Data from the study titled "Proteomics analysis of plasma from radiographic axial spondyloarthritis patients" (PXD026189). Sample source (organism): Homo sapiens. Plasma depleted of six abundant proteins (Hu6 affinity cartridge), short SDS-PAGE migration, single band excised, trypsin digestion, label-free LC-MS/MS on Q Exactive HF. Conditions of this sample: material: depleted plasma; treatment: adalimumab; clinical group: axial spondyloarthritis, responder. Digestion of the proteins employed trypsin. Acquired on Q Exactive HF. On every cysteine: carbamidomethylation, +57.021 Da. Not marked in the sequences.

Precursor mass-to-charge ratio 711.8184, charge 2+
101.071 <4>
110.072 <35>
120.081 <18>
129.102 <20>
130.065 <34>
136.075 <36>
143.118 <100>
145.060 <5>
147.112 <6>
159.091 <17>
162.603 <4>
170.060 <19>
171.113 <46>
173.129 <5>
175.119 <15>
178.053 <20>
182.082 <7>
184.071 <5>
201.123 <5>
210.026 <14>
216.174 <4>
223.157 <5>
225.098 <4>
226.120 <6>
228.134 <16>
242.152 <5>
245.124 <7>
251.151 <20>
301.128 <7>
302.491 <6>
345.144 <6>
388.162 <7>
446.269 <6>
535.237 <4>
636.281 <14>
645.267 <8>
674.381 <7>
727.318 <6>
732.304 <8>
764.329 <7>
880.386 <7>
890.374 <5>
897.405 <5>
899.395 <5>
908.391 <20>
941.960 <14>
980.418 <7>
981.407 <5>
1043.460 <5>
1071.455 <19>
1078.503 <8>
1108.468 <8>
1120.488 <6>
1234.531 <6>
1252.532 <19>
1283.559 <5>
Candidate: AVGSGATFSHYYY, firm, 99%
PTMs: none | Chemical formula: C67H87N15O20 | Calculated monoisotopic mass: 1421.6252 Da | Precursor mass error: -2.1 ppm | Backbone bonds with an ion: 8 of 12 | Precursor neutral mass: 1421.622 Da
Interpreted peaks:
101.071 <4> (?)
110.072 <35> (imm H)
120.081 <18> (imm F)
129.102 <20> (?)
130.065 <34> (?)
136.075 <36> (imm Y)
143.118 <100> (a2)
145.060 <5> (int GS)
147.112 <6> (?)
159.091 <17> (?)
162.603 <4> (?)
170.060 <19> (?)
171.113 <46> (b2)
173.129 <5> (?)
175.119 <15> (?)
178.053 <20> (?)
182.082 <7> (y1)
184.071 <5> (?)
201.123 <5> (?)
210.026 <14> (?)
216.174 <4> (?)
223.157 <5> (?)
225.098 <4> (int SH)
226.120 <6> (?)
228.134 <16> (b3)
242.152 <5> (?)
245.124 <7> (?)
251.151 <20> (?)
301.128 <7> (int HY)
302.491 <6> (?)
345.144 <6> (y2)
388.162 <7> (int SHY)
446.269 <6> (?)
535.237 <4> (?)
636.281 <14> (?)
645.267 <8> (y4)
674.381 <7> (?)
727.318 <6> (?)
732.304 <8> (y5)
764.329 <7> (?)
880.386 <7> (?)
890.374 <5> (?)
897.405 <5> (?)
899.395 <5> (?)
908.391 <20> (?)
941.960 <14> (?)
980.418 <7> (y7)
981.407 <5> (?)
1043.460 <5> (?)
1071.455 <19> (?)
1078.503 <8> (b11)
1108.468 <8> (y9)
1120.488 <6> (?)
1234.531 <6> (y11-H2O)
1252.532 <19> (y11)
1283.559 <5> (?)